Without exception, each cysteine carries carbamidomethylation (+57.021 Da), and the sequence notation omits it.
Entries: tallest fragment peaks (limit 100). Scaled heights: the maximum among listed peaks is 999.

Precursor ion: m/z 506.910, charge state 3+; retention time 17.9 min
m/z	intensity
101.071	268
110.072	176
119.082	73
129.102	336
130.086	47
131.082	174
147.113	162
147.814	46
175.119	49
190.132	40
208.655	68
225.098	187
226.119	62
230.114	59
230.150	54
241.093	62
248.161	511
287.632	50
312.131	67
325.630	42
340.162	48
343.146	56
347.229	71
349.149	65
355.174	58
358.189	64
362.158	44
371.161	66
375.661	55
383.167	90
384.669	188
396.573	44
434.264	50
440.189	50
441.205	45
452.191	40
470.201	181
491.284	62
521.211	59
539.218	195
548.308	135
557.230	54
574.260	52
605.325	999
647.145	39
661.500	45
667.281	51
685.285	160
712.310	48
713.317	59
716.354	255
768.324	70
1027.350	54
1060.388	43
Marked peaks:
- 101.071: immonium Q
- 110.072: immonium H
- 129.102: y1-H2O
- 130.086: y1-NH3
- 131.082: a2
- 147.113: y1
- 225.098: internal SH
- 230.114: internal QT
- 230.150: y2-H2O
- 248.161: y2
- 312.131: internal SSH
- 343.146: b7++
- 347.229: y3
- 355.174: a4
- 358.189: y8-H2O++
- 383.167: b4
- 384.669: b8-H2O++
- 434.264: y4
- 440.189: internal HSSQ
- 452.191: b5-H2O
- 470.201: b5
- 491.284: y5
- 539.218: b6-H2O
- 548.308: y6
- 557.230: b6
- 605.325: y7
- 667.281: b7-H2O
- 685.285: b7
- 716.354: y8-NH3
- 768.324: b8-H2O
Call: ASSHSSQTQGGGSVTK
Confidence: almost certain
Mods: none
Formula: C59H99N21O26
Theoretical neutral mass: 1517.7070 Da
Intensity explained: 79%
Bond coverage: 11 of 15
Neutral mass: 1517.708 Da
Order not shown by the fragments: A1-H4, T8-Q9

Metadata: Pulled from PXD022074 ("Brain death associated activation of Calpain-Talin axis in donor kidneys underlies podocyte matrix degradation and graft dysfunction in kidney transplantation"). This one is from Homo sapiens. The protease used was trypsin. Source instrument: Q Exactive HF.